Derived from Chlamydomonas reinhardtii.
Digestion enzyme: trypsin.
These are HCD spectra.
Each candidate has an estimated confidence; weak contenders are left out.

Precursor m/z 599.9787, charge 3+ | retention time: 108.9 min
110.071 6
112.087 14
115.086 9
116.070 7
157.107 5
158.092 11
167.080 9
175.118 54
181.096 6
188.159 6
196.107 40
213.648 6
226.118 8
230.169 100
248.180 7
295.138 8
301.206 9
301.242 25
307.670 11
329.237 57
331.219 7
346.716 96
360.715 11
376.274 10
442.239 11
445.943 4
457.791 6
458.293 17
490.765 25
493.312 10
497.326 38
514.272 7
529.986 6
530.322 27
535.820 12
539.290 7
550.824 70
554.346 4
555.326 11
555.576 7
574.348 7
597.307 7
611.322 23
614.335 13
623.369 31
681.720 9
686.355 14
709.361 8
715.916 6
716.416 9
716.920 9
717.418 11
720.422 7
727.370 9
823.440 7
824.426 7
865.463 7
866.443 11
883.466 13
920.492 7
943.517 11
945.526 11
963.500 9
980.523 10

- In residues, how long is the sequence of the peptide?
  It has 15 residues.

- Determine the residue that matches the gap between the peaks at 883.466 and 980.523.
  Gap 97.057: proline (P), residue mass 97.053.

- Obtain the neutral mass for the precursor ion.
  The value is 1796.914 Da, the product of (m/z − 1.00728) and 3.

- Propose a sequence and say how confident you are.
  [TMT6plex]-VPAGS[Phospho]PPPTAPGERR, high, 99%

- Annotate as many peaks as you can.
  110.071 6 ?
112.087 14 imm. R-NH3
115.086 9 ?
116.070 7 ?
157.107 5 y1-H2O
158.092 11 y1-NH3
167.080 9 ?
175.118 54 y1
181.096 6 ?
188.159 6 ?
196.107 40 ?
213.648 6 ?
226.118 8 int PAG
230.169 100 cleaved tag
248.180 7 ?
295.138 8 ?
301.206 9 ?
301.242 25 a1
307.670 11 y5(2+)
329.237 57 b1
331.219 7 y2
346.716 96 ?
360.715 11 ?
376.274 10 ?
442.239 11 y8(2+)
445.943 4 ?
457.791 6 ?
458.293 17 ?
490.765 25 y9(2+)
493.312 10 ?
497.326 38 b3
514.272 7 ?
529.986 6 ?
530.322 27 ?
535.820 12 ?
539.290 7 y10(2+)
550.824 70 ?
554.346 4 b4
555.326 11 ?
555.576 7 ?
574.348 7 ?
597.307 7 y5-NH3
611.322 23 ?
614.335 13 y5
623.369 31 b5-H3PO4
681.720 9 ?
686.355 14 y14-H3PO4(2+)
709.361 8 ?
715.916 6 ?
716.416 9 ?
716.920 9 ?
717.418 11 ?
720.422 7 b6-H3PO4
727.370 9 ?
823.440 7 ?
824.426 7 ?
865.463 7 y8-H2O
866.443 11 y8-NH3
883.466 13 y8
920.492 7 ?
943.517 11 ?
945.526 11 ?
963.500 9 y9-NH3
980.523 10 y9

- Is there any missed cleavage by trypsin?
  Cleavage was missed after R14, for a total of 1.

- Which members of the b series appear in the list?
  b1, b3 and b4.

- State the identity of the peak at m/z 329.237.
  The peak at m/z 329.237 comes from b1, that is, the first residue (V), charge 1+.

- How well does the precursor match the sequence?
  +0.3 ppm, based on a calculated m/z of 599.9785.